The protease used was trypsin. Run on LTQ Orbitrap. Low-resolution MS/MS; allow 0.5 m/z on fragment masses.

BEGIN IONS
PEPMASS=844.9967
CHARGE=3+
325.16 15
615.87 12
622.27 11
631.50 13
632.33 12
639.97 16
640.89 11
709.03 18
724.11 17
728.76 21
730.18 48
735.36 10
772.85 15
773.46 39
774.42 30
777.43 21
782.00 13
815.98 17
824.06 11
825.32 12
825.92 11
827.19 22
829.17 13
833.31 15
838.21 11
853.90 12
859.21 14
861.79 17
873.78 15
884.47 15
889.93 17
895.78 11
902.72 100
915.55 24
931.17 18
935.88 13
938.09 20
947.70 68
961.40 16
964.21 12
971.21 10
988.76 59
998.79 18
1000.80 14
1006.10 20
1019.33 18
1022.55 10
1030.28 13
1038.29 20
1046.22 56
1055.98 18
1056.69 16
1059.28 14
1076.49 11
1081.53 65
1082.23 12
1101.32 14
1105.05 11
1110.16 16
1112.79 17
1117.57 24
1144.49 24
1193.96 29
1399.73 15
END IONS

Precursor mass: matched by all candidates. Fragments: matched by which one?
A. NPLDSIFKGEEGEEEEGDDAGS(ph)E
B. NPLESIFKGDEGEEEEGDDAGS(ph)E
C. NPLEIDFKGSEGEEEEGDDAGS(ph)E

A (NPLDSIFKGEEGEEEEGDDAGS(ph)E). Matches among the b and y ions: 21 for A, 17 for B and 18 for C.

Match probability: 99%
Marked peaks: 902.72 = b16(2+), 947.70 = y17(2+), 1081.53 = b20(2+), 988.76 = b18(2+), 1046.22 = b19(2+), 730.18 = y7, 773.46 = b14(2+), 1193.96 = b22(2+), 915.55 = b8, 1117.57 = y10, 931.17 = b17(2+), 1019.33 = y10-H3PO4, 998.79 = y19-H3PO4(2+), 709.03 = b13(2+), 1112.79 = y21-H3PO4(2+), 1110.16 = b21(2+), 873.78 = y16(2+), 325.16 = b3, 859.21 = y8, 829.17 = b15-H2O(2+), 615.87 = b11(2+), 1105.05 = y20(2+), 838.21 = b15(2+)